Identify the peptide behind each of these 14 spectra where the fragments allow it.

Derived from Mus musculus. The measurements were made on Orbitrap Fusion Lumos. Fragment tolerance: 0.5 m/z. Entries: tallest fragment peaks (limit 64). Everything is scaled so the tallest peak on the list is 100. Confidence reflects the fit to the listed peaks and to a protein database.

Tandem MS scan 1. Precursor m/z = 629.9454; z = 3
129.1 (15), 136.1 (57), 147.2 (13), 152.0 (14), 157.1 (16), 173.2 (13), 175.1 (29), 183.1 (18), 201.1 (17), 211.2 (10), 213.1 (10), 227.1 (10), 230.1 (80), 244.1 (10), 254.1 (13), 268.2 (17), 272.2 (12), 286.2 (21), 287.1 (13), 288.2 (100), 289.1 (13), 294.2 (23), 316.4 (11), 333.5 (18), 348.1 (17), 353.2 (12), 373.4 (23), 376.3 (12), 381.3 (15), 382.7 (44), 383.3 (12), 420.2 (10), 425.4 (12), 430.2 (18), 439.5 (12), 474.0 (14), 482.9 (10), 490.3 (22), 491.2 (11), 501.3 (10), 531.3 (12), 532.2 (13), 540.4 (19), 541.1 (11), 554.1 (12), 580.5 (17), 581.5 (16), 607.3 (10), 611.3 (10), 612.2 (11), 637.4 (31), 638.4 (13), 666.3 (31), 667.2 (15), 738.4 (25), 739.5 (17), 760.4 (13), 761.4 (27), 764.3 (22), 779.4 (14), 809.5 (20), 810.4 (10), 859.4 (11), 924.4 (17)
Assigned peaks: 175.1 [y1 +R], 288.2 [y2 +I], 490.3 [y4 +SD], 637.4 [y5 +F], 738.4 [y6 +T], 809.5 [y7 +A], 924.4 [y8 +D], 294.2 [b2 +RH], 381.3 [b3 +S], 764.3 [b6 +T[+79.9663]SD], 382.7 [b6²⁺], 482.9 [b8²⁺ +LS], 540.4 [b9²⁺ +D], 666.3 [b6-H3PO4], 779.4 [b7-H3PO4], 859.4 [b7-H2O], 129.1 [a1], 353.2 [a3], 638.4 [y5 isotope], 667.2 [b6-H3PO4 isotope], 810.4 [y7 isotope]
Peptide call: RHST[+79.9663]SDLSDATFSDIR
Est. probability: 0.45
Alternative assignments: RHSTS[+79.9663]DLSDATFSDIR - 0.30; RHS[+79.9663]TSDLSDATFSDIR - 0.25
The fragments leave the site open.

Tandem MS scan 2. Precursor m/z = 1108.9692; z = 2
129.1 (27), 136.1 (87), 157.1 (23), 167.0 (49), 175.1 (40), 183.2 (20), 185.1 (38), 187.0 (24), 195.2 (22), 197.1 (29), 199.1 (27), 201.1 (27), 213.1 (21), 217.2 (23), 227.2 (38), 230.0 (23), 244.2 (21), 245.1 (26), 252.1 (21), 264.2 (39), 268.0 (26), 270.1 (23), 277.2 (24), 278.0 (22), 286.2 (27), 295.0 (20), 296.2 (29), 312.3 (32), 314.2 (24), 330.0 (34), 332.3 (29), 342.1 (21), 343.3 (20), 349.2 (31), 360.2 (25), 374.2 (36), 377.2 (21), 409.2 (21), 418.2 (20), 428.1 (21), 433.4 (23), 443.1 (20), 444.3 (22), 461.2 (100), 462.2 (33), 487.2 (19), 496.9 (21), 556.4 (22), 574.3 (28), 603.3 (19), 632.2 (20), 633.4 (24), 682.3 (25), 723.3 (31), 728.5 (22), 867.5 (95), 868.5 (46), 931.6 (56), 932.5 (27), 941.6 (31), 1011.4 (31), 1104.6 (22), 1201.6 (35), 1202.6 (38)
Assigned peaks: no ion series assigned
Peptide call: unassigned

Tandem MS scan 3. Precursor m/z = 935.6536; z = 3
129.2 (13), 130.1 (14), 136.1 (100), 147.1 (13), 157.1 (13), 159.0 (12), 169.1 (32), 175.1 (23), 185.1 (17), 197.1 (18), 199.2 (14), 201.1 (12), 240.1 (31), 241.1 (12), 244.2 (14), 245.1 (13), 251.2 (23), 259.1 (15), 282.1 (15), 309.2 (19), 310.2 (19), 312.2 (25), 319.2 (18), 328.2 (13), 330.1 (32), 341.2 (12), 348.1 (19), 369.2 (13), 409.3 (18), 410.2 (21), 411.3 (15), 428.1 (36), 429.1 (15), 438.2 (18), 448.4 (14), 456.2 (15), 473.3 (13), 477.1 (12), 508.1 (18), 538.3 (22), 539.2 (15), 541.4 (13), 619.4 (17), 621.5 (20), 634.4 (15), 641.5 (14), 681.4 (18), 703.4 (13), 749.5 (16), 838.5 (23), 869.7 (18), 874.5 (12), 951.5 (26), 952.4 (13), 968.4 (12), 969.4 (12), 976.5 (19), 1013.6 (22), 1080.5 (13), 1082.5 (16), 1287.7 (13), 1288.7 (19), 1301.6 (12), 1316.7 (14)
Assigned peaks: no ion series assigned
Peptide call: not identified

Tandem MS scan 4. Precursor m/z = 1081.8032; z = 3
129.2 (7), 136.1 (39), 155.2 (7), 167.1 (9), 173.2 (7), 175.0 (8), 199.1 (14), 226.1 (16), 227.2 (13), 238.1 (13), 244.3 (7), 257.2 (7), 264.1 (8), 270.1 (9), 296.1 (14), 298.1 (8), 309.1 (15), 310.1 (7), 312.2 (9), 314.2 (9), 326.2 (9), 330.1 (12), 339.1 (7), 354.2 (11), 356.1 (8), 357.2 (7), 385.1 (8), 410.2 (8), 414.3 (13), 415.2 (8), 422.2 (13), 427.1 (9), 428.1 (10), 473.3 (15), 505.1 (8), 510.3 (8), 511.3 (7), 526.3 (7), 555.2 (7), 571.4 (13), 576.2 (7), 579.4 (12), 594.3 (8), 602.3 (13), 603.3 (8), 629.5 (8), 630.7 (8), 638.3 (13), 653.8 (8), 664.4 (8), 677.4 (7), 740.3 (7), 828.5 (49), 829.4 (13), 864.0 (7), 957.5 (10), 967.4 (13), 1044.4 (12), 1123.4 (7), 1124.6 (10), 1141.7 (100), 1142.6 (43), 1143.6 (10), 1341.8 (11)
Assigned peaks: no ion series assigned
Peptide call: not identified

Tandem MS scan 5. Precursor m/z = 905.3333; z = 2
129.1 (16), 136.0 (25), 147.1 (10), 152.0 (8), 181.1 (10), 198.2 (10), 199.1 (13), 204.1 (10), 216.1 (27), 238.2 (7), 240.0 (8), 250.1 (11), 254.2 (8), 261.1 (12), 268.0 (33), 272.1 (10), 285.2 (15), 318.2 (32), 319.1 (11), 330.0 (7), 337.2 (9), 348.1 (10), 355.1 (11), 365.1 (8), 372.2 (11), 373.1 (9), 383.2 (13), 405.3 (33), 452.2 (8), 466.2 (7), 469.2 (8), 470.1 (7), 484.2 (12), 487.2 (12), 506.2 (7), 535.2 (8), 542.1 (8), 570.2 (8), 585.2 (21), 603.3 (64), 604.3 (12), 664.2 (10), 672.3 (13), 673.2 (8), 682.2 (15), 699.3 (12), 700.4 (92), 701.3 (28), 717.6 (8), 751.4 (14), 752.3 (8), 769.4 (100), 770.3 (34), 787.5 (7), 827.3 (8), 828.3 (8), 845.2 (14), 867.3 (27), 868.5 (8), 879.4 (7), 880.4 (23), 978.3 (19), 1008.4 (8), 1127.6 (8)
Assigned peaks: 147.1 [y1 +K], 204.1 [y2 +G], 261.1 [y3 +G], 318.2 [y4 +G], 405.3 [y5 +S], 506.2 [y6 +T], 603.3 [y7 +P], 770.3 [y8 +S[+79.9663]], 867.3 [y9 +P], 216.1 [b2 +SQ], 383.2 [b3 +S[+79.9663]], 470.1 [b4 +S], 585.2 [b5 +D], 129.1 [y1-H2O], 672.3 [y8-H3PO4], 769.4 [y9-H3PO4], 1127.6 [y12-H3PO4], 198.2 [b2-H2O], 199.1 [b2-NH3], 285.2 [b3-H3PO4], 365.1 [b3-H2O], 372.2 [b4-H3PO4], 452.2 [b4-H2O], 487.2 [b5-H3PO4], 355.1 [a3], 604.3 [y7 isotope], 868.5 [y9 isotope]
Peptide call: SQS[+79.9663]SDTEQPS[+79.9663]PTSGGGK
Est. probability: 0.90
PTMs: phosphorylation on S3 and phosphorylation on S10
Share of listed intensity explained: 52%

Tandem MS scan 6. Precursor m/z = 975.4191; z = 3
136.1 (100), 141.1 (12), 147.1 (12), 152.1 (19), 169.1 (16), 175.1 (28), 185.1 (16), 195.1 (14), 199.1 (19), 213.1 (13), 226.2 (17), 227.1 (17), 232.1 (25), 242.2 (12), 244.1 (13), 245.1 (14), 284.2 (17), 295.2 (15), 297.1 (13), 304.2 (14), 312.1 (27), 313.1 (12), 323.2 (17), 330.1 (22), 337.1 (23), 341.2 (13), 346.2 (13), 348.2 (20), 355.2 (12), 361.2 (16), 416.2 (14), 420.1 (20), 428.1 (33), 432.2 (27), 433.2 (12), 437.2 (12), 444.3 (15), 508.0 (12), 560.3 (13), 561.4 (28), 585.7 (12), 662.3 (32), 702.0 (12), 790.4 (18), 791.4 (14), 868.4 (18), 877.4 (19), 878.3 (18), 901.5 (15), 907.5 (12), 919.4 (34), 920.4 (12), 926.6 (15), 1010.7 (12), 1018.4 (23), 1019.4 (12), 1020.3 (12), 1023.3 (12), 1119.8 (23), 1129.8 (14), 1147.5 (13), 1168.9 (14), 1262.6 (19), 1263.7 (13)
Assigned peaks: 175.1 [y1 +R], 232.1 [y2 +G], 361.2 [y3 +E], 432.2 [y4 +A], 561.4 [y5 +E], 662.3 [y6 +T], 790.4 [y7 +Q], 919.4 [y8 +E], 1018.4 [y9 +V], 1147.5 [y10 +E], 1262.6 [y11 +D], 242.2 [b2 +LQ], 444.3 [b4 +SD], 920.4 [y8 isotope], 1019.4 [y9 isotope], 1263.7 [y11 isotope]
Peptide call: LQSDSSSSTQVFES[+79.9663]VDEVEQTEAEGR
Est. probability: 0.20
Alternative assignments: LQSDSSS[+79.9663]STQVFESVDEVEQTEAEGR - 0.15; LQSDSS[+79.9663]SSTQVFESVDEVEQTEAEGR - 0.15; LQSDS[+79.9663]SSSTQVFESVDEVEQTEAEGR - 0.15
The fragments leave the site open.

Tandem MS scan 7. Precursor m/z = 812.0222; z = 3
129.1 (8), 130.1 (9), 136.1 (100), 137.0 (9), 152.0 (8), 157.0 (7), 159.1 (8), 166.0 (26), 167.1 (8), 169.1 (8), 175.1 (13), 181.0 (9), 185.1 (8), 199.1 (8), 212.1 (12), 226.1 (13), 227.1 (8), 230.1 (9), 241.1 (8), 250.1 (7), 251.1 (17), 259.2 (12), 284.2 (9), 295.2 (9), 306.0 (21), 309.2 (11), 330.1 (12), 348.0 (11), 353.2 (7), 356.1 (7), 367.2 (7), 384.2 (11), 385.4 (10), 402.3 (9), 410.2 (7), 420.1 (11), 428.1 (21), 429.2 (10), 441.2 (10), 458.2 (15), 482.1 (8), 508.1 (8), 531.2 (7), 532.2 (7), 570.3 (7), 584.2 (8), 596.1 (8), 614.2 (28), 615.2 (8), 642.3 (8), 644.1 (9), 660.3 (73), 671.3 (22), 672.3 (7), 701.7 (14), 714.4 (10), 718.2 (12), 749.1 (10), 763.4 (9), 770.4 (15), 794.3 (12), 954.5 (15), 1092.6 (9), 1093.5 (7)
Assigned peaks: 175.1 [y1 +R], 181.0 [y2²⁺ +W], 458.2 [y3 +P], 671.3 [y6 +GGV], 770.4 [y7 +V], 954.5 [y9 +PS], 701.7 [y13²⁺], 157.0 [y1-H2O], 441.2 [y3-NH3], 199.1 [b2-H3PO4], 367.2 [b4-H3PO4], 614.2 [y5 or b12²⁺], 159.1 [imm W], 672.3 [y6 isotope]
Peptide call: ES[+79.9663]PAGTPNPTPPSS[+79.9663]PSVGGVPWR
Est. probability: 0.25
Alternative assignments: ESPAGTPNPT[+79.9663]PPSS[+79.9663]PSVGGVPWR - 0.25; ESPAGT[+79.9663]PNPTPPSS[+79.9663]PSVGGVPWR - 0.20; ES[+79.9663]PAGTPNPTPPS[+79.9663]SPSVGGVPWR - 0.05
The fragments leave the site open.

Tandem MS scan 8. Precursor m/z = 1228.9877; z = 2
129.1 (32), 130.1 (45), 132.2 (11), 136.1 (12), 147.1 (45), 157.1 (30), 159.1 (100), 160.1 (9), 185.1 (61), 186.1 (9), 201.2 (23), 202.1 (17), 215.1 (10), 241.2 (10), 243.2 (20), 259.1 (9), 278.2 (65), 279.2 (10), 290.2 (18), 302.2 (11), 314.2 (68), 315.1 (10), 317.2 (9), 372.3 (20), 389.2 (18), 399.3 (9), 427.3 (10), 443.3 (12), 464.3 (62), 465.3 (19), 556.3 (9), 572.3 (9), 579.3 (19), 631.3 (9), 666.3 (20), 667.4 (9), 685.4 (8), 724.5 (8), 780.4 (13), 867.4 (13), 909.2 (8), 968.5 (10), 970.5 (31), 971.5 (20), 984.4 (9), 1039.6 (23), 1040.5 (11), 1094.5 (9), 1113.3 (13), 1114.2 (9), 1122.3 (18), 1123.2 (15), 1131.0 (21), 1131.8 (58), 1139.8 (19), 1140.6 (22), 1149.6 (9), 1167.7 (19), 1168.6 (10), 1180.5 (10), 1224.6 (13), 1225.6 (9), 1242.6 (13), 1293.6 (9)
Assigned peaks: 147.1 [y1 +K], 278.2 [y2 +M], 464.3 [y3 +W], 579.3 [y4 +D], 666.3 [y5 +S], 780.4 [y6 +N], 867.4 [y7 +S], 968.5 [y8 +T], 185.1 [b2 +IA], 314.2 [b3 +E], 427.3 [b4 +L], 556.3 [b5 +E], 685.4 [b6 +E], 970.5 [b8 +ER], 129.1 [y1-H2O], 130.1 [y1-NH3], 1094.5 [y10-H3PO4], 1039.6 [b9-H3PO4], 1167.7 [b10-H3PO4], 1224.6 [b11-H3PO4], 157.1 [a2], 399.3 [a4], 159.1 [imm W], 465.3 [y3 isotope], 971.5 [b8 isotope], 1040.5 [b9-H3PO4 isotope], 1168.6 [b10-H3PO4 isotope], 1225.6 [b11-H3PO4 isotope]
Peptide call: IAELEEERS[+79.9663]QGS[+79.9663]TSNSDWMK
Est. probability: 0.70
Alternative assignments: IAELEEERS[+79.9663]QGST[+79.9663]SNSDWMK - 0.15; IAELEEERSQGS[+79.9663]T[+79.9663]SNSDWMK - 0.05
The fragments leave the site open.

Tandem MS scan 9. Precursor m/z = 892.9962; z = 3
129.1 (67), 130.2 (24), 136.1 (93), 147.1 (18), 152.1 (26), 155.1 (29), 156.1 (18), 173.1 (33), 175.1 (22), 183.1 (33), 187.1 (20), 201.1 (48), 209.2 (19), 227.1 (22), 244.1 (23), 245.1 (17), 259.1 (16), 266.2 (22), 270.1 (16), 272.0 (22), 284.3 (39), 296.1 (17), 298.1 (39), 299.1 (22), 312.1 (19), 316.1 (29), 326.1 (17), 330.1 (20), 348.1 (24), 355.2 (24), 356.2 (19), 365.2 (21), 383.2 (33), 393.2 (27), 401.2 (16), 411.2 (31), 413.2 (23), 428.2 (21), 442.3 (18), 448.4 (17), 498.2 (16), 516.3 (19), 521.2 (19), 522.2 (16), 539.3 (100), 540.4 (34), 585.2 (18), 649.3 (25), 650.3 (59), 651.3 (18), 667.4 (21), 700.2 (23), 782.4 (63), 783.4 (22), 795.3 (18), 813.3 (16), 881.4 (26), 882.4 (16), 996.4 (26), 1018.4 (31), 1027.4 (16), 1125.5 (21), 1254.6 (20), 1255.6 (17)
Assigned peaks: 147.1 [y1 +K], 284.3 [y2 +H], 355.2 [y3 +A], 442.3 [y4 +S], 539.3 [y5 +P], 667.4 [y6 +Q], 782.4 [y7 +D], 881.4 [y8 +V], 996.4 [y9 +D], 1125.5 [y10 +E], 1254.6 [y11 +E], 201.1 [b2 +EA], 316.1 [b3 +D], 129.1 [y1-H2O], 266.2 [y2-H2O], 521.2 [y5-H2O], 649.3 [y6-H2O], 1018.4 [y18-H3PO4²⁺], 183.1 [b2-H2O], 298.1 [b3-H2O], 411.2 [b4-H2O], 173.1 [a2], 401.2 [a4], 650.3 [y6-NH3 or y17-H2O³⁺], 540.4 [y5 isotope], 783.4 [y7 isotope], 882.4 [y8 isotope], 1255.6 [y11 isotope]
Peptide call: EADIDS[+79.9663]S[+79.9663]DESDVEEDVDQPSAHK
Est. probability: 0.45
Alternative assignments: EADIDS[+79.9663]SDES[+79.9663]DVEEDVDQPSAHK - 0.30; EADIDSS[+79.9663]DES[+79.9663]DVEEDVDQPSAHK - 0.25
The fragments leave the site open.

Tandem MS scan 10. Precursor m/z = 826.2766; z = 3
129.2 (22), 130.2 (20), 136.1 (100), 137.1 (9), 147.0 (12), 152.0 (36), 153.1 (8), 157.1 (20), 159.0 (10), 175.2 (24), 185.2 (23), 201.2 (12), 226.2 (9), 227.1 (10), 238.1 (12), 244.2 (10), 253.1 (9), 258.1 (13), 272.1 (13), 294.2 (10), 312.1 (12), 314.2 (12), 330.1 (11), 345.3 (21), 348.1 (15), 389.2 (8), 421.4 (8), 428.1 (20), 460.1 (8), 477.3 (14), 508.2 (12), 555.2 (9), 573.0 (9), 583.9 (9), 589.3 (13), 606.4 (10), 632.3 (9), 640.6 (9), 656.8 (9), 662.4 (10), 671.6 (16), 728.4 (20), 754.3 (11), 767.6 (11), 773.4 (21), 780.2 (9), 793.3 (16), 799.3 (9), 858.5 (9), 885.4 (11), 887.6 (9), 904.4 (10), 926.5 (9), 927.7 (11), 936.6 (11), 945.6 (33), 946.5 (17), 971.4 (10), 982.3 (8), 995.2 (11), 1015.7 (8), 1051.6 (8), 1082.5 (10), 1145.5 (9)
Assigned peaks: no ion series assigned
Peptide call: unidentified

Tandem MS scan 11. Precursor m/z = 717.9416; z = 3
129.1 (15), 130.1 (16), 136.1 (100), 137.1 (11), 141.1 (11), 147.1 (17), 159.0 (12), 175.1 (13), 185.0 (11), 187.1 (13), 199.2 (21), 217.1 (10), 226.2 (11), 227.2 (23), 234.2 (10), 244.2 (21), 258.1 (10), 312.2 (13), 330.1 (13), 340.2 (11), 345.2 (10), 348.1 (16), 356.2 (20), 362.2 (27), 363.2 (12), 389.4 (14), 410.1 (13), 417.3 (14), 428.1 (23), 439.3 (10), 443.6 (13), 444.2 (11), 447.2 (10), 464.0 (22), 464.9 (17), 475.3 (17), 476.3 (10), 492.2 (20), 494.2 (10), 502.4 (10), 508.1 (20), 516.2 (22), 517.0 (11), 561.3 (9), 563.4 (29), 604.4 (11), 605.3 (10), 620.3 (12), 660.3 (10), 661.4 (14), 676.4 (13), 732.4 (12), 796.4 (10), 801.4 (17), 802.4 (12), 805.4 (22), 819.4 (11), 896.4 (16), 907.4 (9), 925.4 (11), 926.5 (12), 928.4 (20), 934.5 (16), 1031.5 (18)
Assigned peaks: 147.1 [y1 +K], 492.2 [y4 +CLE], 563.4 [y5 +A], 676.4 [y6 +I], 805.4 [y7 +E], 934.5 [y8 +E], 1031.5 [y9 +P], 516.2 [y9²⁺], 187.1 [b2 +GE], 129.1 [y1-H2O], 130.1 [y1-NH3], 258.1 [y2-H2O], 475.3 [y4-NH3], 494.2 [b5-H2O]
Peptide call: GES[+79.9663]SASS[+79.9663]PEEPEEIACLEK
Est. probability: 0.25
Alternative assignments: GESS[+79.9663]ASS[+79.9663]PEEPEEIACLEK - 0.20; GES[+79.9663]S[+79.9663]ASSPEEPEEIACLEK - 0.15; GESSAS[+79.9663]S[+79.9663]PEEPEEIACLEK - 0.15
The fragments leave the site open.

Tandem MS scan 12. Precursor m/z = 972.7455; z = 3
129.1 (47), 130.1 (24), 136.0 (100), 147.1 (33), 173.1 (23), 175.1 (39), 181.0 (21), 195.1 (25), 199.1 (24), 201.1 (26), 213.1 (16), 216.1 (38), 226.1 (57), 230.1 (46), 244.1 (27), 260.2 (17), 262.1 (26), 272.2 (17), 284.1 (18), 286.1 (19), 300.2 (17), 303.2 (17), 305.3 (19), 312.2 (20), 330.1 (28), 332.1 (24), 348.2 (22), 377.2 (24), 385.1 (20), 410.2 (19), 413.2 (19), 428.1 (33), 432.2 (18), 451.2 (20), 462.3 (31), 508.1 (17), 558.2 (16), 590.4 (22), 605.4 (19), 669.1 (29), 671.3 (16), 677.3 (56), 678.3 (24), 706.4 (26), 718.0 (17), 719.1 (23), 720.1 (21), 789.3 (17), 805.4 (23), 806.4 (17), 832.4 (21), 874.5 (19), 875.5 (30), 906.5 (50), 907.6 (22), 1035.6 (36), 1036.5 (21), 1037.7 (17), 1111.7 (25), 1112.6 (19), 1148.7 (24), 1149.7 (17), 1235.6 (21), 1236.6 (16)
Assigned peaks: 175.1 [y1 +R], 262.1 [y2 +S], 462.3 [y4 +SL], 590.4 [y5 +Q], 677.3 [y6 +S], 805.4 [y7 +Q], 906.5 [y8 +T], 1035.6 [y9 +E], 1148.7 [y10 +L], 1235.6 [y11 +S], 719.1 [y13²⁺ +SN], 216.1 [b2 +SQ], 303.2 [b3 +S], 244.1 [y2-H2O], 199.1 [b2-NH3], 286.1 [b3-NH3], 558.2 [b6-H3PO4], 832.4 [b16-H2O²⁺], 1111.7 [b21-H2O²⁺], 678.3 [y6 isotope], 907.6 [y8 isotope], 1036.5 [y9 isotope], 1149.7 [y10 isotope], 1236.6 [y11 isotope]
Peptide call: SQSS[+79.9663]EGVSSLSSS[+79.9663]PSNSLETQSQSLSR
Est. probability: 0.15
Alternative assignments: SQSSEGVSSLSS[+79.9663]S[+79.9663]PSNSLETQSQSLSR - 0.10; SQSSEGVS[+79.9663]SLSSS[+79.9663]PSNSLETQSQSLSR - 0.10; SQSSEGVSSLS[+79.9663]SS[+79.9663]PSNSLETQSQSLSR - 0.05
The fragments leave the site open.

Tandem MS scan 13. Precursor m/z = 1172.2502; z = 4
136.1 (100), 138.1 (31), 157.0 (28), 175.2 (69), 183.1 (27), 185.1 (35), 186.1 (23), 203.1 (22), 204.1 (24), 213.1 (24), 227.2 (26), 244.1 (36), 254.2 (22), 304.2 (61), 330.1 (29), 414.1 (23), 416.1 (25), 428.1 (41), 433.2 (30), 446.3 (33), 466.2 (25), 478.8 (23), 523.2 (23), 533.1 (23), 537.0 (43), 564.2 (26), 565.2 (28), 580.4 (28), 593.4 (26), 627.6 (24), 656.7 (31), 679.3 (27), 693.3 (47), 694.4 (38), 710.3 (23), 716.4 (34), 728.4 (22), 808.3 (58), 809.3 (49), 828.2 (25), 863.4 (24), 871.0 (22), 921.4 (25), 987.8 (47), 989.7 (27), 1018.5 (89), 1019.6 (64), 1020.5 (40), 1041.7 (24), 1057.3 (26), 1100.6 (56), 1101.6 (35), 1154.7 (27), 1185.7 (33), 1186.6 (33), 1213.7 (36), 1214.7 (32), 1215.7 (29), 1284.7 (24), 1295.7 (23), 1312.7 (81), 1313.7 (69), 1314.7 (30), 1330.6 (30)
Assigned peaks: no ion series assigned
Peptide call: unidentified

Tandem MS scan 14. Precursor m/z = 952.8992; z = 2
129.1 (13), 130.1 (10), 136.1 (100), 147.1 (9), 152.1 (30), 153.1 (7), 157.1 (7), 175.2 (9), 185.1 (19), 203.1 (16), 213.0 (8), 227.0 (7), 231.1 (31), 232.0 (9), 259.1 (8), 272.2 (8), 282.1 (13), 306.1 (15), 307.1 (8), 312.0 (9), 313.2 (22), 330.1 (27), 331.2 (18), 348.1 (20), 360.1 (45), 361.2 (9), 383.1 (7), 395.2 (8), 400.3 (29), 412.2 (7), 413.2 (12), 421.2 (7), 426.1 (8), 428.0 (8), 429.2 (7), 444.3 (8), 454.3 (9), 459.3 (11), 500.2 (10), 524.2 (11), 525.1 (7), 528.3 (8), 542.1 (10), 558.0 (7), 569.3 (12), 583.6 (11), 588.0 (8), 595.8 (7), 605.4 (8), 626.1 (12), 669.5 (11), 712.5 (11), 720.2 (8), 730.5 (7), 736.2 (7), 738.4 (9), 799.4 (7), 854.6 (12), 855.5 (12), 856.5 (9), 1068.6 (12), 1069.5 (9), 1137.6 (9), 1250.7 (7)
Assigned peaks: 147.1 [y1 +K], 331.2 [y3 +PS], 1069.5 [y10], 231.1 [b2 +TE], 360.1 [b3 +E], 459.3 [b4 +V], 129.1 [y1-H2O], 313.2 [y3-H2O], 400.3 [y4-H3PO4], 528.3 [y5-H3PO4], 712.5 [y7-H3PO4], 799.4 [y8-H3PO4], 1068.6 [y11-H3PO4], 213.0 [b2-H2O], 738.4 [b7-H3PO4], 203.1 [a2], 361.2 [b3 isotope]
Peptide call: TEEVLS[+79.9663]PDGSPSKS[+79.9663]PSK
Est. probability: 0.65
Alternative assignments: TEEVLS[+79.9663]PDGS[+79.9663]PSKSPSK - 0.30
The fragments leave the site open.